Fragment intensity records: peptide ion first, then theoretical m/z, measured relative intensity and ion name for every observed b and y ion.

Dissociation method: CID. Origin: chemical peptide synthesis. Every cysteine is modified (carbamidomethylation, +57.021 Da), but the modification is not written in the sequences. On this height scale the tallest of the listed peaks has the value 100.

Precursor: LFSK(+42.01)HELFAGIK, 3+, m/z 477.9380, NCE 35
* 261.160=7 = b2
* 388.255=1 = y4
* 392.703=1 = b6^2
* 449.245=2 = b7^2
* 457.758=2 = y8^2
* 535.324=4 = y5
* 542.811=3 = y9^2
* 586.809=100 = b10^2
* 648.408=2 = y6
* 659.861=18 = y11^2
* 777.451=1 = y7
* 914.509=1 = y8

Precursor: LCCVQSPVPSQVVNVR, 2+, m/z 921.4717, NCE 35
* 274.122=2 = b2
* 388.230=11 = y3
* 434.153=4 = b3
* 487.299=10 = y4
* 533.221=7 = b4
* 547.819=2 = y10^2
* 586.367=8 = y5
* 655.365=1 = y12^2
* 661.280=13 = b5
* 714.426=4 = y6
* 748.312=15 = b6
* 801.458=2 = y7
* 845.364=1 = b7
* 864.930=2 = y15^2
* 898.510=100 = y8
* 944.433=38 = b8
* 997.579=2 = y9
* 1094.632=58 = y10
* 1128.518=2 = b10
* 1181.664=39 = y11
* 1256.576=4 = b11
* 1309.722=15 = y12
* 1355.645=7 = b12
* 1408.791=3 = y13
* 1454.713=8 = b13
* 1568.756=4 = b14
* 1667.824=8 = b15

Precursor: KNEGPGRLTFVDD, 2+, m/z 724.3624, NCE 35
* 243.145=1 = b2
* 249.072=3 = y2
* 348.140=2 = y3
* 372.188=4 = b3
* 477.262=3 = b9^2
* 495.209=2 = y4
* 526.262=2 = b5
* 538.772=1 = y10^2
* 550.796=13 = b10^2
* 583.283=1 = b6
* 596.256=1 = y5
* 600.330=33 = b11^2
* 657.844=100 = b12^2
* 660.315=2 = y12^2
* 739.385=3 = b7
* 852.469=6 = b8
* 922.463=1 = y8
* 953.516=7 = b9
* 1019.516=7 = y9
* 1076.537=23 = y10
* 1100.585=4 = b10
* 1199.653=2 = b11
* 1205.580=8 = y11
* 1319.623=16 = y12

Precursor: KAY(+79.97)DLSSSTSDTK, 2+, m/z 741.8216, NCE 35
* 248.160=34 = y2
* 363.187=7 = y3
* 443.169=10 = b3
* 450.219=13 = y4
* 551.267=16 = y5
* 558.196=48 = b4
* 638.299=25 = y6
* 642.256=1 = y11^2
* 668.769=6 = b12^2
* 671.280=38 = b5
* 677.774=5 = y12^2
* 725.331=42 = y7
* 758.312=16 = b6
* 812.363=74 = y8
* 845.344=13 = b7
* 925.447=64 = y9
* 932.376=8 = b8
* 1033.424=7 = b9
* 1040.474=17 = y10
* 1120.456=4 = b10
* 1235.483=100 = b11
* 1283.504=21 = y11
* 1336.530=15 = b12
* 1354.541=39 = y12

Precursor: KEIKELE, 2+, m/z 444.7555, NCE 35
* 148.060=22 = y1
* 258.145=6 = b2
* 259.645=1 = y4^2
* 261.145=22 = y2
* 314.687=2 = b5^2
* 371.229=61 = b3
* 380.708=4 = y6^2
* 390.187=4 = y3
* 499.324=15 = b4
* 518.282=16 = y4
* 628.366=14 = b5
* 631.366=56 = y5
* 741.451=28 = b6
* 760.409=100 = y6

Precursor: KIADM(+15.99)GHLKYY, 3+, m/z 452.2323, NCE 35
* 182.081=22 = y1
* 242.186=4 = b2
* 345.145=18 = y2
* 362.195=6 = y5^2
* 385.187=8 = b7^2
* 390.706=4 = y6^2
* 428.250=20 = b4
* 441.729=4 = b8^2
* 464.223=44 = y7^2
* 473.239=6 = y3
* 505.776=12 = b9^2
* 521.737=2 = y8^2
* 557.255=38 = y9^2
* 586.324=12 = y4
* 587.308=26 = b10^2
* 613.797=100 = y10^2
* 723.382=8 = y5
* 769.366=4 = b7
* 882.450=4 = b8

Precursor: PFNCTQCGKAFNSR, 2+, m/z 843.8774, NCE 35
* 245.128=1 = b2
* 262.151=1 = y2
* 359.171=5 = b3
* 376.194=9 = y3
* 390.212=1 = y7^2
* 470.227=2 = y8^2
* 519.202=5 = b4
* 523.262=18 = y4
* 582.750=2 = b10^2
* 584.780=3 = y10^2
* 594.299=23 = y5
* 620.250=1 = b5
* 656.284=3 = b11^2
* 664.795=3 = y11^2
* 713.306=11 = b12^2
* 722.394=23 = y6
* 748.308=5 = b6
* 756.822=3 = b13^2
* 779.416=100 = y7
* 795.351=14 = y13^2
* 908.339=3 = b7
* 939.447=14 = y8
* 1067.505=10 = y9
* 1093.455=10 = b9
* 1164.492=8 = b10
* 1168.553=11 = y10
* 1311.561=6 = b11
* 1328.583=8 = y11
* 1425.604=5 = b12
* 1442.626=5 = y12

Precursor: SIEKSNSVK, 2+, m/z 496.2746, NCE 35
* 147.113=8 = y1
* 201.123=26 = b2
* 246.181=5 = y2
* 330.166=7 = b3
* 331.695=4 = y6^2
* 333.213=4 = y3
* 373.688=1 = b7^2
* 396.217=29 = y7^2
* 423.222=5 = b8^2
* 447.256=13 = y4
* 452.759=19 = y8^2
* 458.261=7 = b4
* 534.288=57 = y5
* 545.293=4 = b5
* 659.336=3 = b6
* 662.383=52 = y6
* 746.368=11 = b7
* 791.426=100 = y7
* 845.436=17 = b8

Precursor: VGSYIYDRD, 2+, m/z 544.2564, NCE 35
* 244.129=8 = b3
* 290.146=7 = y2
* 341.164=3 = y5^2
* 405.173=16 = y3
* 407.193=10 = b4
* 422.695=4 = y6^2
* 466.211=6 = y7^2
* 477.738=8 = b8^2
* 494.722=4 = y8^2
* 520.277=27 = b5
* 568.236=100 = y4
* 681.320=53 = y5
* 683.340=9 = b6
* 798.367=3 = b7
* 844.384=18 = y6
* 931.416=14 = y7
* 988.437=12 = y8

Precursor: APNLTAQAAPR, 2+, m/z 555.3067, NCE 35
* 169.097=2 = b2
* 175.119=4 = y1
* 271.656=1 = y5^2
* 272.172=34 = y2
* 283.140=8 = b3
* 307.174=2 = y6^2
* 343.209=24 = y3
* 396.224=21 = b4
* 414.246=24 = y4
* 471.262=8 = y9^2
* 497.272=17 = b5
* 519.788=68 = y10^2
* 542.305=28 = y5
* 568.309=7 = b6
* 613.342=57 = y6
* 696.367=11 = b7
* 714.389=100 = y7
* 767.405=13 = b8
* 827.473=20 = y8
* 838.442=22 = b9
* 935.495=2 = b10
* 941.516=22 = y9

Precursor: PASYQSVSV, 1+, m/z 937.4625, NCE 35
* 391.219=6 = y4
* 419.193=13 = b4
* 519.277=10 = y5
* 547.251=100 = b5
* 634.283=28 = b6
* 682.341=5 = y6
* 733.352=68 = b7
* 769.373=2 = y7
* 820.384=29 = b8

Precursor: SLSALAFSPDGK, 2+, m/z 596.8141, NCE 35
* 201.123=7 = b2
* 204.134=4 = y2
* 288.155=4 = b3
* 325.661=1 = y6^2
* 359.193=5 = b4
* 416.214=54 = y4
* 417.721=10 = y8^2
* 472.277=28 = b5
* 496.756=5 = y10^2
* 503.246=74 = y5
* 543.314=36 = b6
* 553.298=1 = y11^2
* 650.314=100 = y6
* 690.382=31 = b7
* 721.352=97 = y7
* 777.414=31 = b8
* 834.436=28 = y8
* 905.473=10 = y9
* 989.494=4 = b10
* 992.505=36 = y10
* 1046.515=2 = b11

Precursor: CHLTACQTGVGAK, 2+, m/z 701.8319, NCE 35
* 218.150=1 = y2
* 275.171=10 = y3
* 298.097=55 = b2
* 372.152=2 = b6^2
* 374.240=2 = y4
* 411.181=43 = b3
* 431.261=8 = y5
* 512.229=12 = b4
* 532.309=10 = y6
* 553.287=1 = y11^2
* 564.750=10 = b10^2
* 583.266=12 = b5
* 593.261=2 = b11^2
* 621.817=14 = y12^2
* 628.779=2 = b12^2
* 660.367=8 = y7
* 743.296=4 = b6
* 820.398=39 = y8
* 871.355=5 = b7
* 891.435=51 = y9
* 972.403=4 = b8
* 992.483=100 = y10
* 1029.424=3 = b9
* 1105.567=84 = y11
* 1128.492=19 = b10
* 1185.514=3 = b11
* 1256.551=9 = b12

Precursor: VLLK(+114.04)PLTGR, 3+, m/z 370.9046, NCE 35
* 213.160=23 = b2
* 232.140=4 = y2
* 272.166=33 = y5^2
* 284.694=29 = b4^2
* 326.244=5 = b3
* 333.188=20 = y3
* 389.763=9 = b6^2
* 393.235=7 = y6^2
* 440.287=21 = b7^2
* 446.272=3 = y4
* 449.777=100 = y7^2
* 506.319=5 = y8^2
* 543.325=20 = y5
* 568.382=12 = b4